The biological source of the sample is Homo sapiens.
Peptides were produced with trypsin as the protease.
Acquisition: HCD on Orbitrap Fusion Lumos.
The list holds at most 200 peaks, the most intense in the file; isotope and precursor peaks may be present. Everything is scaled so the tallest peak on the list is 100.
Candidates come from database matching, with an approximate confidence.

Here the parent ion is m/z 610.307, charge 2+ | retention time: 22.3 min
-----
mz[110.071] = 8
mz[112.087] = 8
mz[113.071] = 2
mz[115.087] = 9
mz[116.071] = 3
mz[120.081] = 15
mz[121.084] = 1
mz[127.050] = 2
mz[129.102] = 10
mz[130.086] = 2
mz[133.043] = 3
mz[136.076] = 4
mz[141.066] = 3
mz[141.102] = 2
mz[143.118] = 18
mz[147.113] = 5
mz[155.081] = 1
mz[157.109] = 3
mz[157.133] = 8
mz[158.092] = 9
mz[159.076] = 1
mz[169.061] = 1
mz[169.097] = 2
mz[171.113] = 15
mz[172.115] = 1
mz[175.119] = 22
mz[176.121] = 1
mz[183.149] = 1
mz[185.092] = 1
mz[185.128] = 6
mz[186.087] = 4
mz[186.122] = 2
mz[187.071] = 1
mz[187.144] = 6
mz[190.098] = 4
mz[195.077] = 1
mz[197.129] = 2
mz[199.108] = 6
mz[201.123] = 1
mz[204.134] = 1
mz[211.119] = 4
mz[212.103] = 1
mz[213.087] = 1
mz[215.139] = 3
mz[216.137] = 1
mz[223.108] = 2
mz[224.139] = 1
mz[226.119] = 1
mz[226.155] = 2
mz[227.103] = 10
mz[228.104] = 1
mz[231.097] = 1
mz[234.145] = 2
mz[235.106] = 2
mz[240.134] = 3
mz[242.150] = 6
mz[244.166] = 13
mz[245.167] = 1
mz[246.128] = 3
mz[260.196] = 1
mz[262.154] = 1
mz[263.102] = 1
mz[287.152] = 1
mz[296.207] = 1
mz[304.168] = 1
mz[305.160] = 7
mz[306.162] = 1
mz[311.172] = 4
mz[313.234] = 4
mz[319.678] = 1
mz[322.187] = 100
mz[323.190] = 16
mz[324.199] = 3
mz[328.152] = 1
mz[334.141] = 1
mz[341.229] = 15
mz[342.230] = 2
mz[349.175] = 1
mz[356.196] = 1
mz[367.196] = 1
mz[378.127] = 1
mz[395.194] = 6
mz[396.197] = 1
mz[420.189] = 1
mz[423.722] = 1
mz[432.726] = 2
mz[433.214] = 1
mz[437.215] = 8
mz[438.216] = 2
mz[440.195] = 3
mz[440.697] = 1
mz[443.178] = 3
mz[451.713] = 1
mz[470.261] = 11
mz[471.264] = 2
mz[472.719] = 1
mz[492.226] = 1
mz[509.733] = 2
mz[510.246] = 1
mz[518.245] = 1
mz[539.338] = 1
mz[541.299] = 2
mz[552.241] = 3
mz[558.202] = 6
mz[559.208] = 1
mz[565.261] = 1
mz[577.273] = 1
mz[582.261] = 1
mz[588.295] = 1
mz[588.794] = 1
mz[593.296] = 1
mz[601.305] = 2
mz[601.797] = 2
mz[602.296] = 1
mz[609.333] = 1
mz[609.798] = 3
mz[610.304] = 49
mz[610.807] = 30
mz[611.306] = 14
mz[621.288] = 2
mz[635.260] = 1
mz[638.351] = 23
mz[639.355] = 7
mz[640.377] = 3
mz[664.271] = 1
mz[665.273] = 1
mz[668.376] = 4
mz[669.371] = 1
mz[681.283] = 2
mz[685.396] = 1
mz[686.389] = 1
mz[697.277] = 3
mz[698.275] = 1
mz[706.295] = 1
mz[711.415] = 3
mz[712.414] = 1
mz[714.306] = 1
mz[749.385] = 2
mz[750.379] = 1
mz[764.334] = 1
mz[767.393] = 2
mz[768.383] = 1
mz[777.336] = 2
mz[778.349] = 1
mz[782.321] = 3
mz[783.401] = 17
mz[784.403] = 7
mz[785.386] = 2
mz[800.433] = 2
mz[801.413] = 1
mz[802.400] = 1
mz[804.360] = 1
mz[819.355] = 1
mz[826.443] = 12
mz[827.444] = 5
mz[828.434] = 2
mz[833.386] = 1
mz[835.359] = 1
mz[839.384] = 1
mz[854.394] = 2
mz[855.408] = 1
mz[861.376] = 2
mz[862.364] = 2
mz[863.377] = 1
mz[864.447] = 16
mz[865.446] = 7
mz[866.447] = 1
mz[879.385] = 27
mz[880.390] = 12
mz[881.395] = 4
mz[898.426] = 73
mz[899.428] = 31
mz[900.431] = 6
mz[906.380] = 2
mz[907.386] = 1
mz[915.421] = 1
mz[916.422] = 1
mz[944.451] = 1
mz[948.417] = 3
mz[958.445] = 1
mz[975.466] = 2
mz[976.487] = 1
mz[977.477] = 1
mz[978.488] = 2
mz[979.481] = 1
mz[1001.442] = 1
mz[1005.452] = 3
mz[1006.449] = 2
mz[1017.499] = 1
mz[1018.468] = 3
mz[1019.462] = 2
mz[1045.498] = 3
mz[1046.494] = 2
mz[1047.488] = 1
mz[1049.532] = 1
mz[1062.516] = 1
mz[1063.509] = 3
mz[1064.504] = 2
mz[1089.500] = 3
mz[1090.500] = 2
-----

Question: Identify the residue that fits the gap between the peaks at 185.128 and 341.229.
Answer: Subtraction gives 156.101, which matches the residue mass of arginine (R) (156.101).

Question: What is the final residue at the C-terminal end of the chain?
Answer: Arginine, symbol R.

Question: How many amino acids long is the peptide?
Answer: 10 residues in total.

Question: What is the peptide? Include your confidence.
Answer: LARPTEDDFR
Probability correct: 0.99

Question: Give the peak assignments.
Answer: y2+ = 322.187, b8+ = 898.426, precursor++ = 610.304, b8+ iso1 = 899.428, precursor++ iso1 = 610.807, y7+ = 879.385, y1+ = 175.119, b7+ = 783.401, y2+ iso1 = 323.190, imm(F) = 120.081, int. PT-CO = 171.113, b3+ = 341.229, precursor++ iso2 = 611.306, y7+ iso1 = 880.390, y1-NH3+ = 158.092, a2+ = 157.133, imm(R-NH3) = 112.087, y3+ = 437.215, y2-NH3+ = 305.160, b7+ iso1 = 784.403, b2+ = 185.128, int. PT = 199.108, int. PTEDD = 558.202, b8+ iso2 = 900.431, y7+ iso2 = 881.395, b6+ = 668.376, a3+ = 313.234, y9-NH3+ = 1089.500, y1-H2O+ = 157.109, int. PTED = 443.178, a6+ = 640.377, b9+ = 1045.498, y4+ = 552.241, y7++ = 440.195, b9+ iso1 = 1046.494, y3+ iso1 = 438.216, y7-H2O+ = 861.376, y8-NH3++ = 509.733, y9-NH3+ iso1 = 1090.500, int. DF-CO = 235.106, precursor-NH3++ = 601.797, y5+ = 681.283, y7-NH3+ = 862.364, b3+ iso1 = 342.230, precursor-H2O++ = 601.305, int. PTEDD iso1 = 559.208, y1+ iso1 = 176.121, y7++ iso1 = 440.697, int. TE = 231.097, int. DF = 263.102, imm(F) iso1 = 121.084, int. TE-H2O = 213.087, y3-NH3+ = 420.189, int. DDF = 378.127, a9+ = 1017.499, y2-NH3+ iso1 = 306.162, int. PTE = 328.152, int. PT-CO iso1 = 172.115, y8++ = 518.245, precursor-NH3++ iso1 = 602.296

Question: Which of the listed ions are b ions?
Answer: b2, b3, b6, b7, b8 and b9.

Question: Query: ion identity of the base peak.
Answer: It is y2+ at m/z 322.187: the last 2 residues (FR), charge 1+.

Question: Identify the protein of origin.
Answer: Ankyrin repeat and IBR domain-containing protein 1 (ANKIB1, Q9P2G1), residues 103 to 112.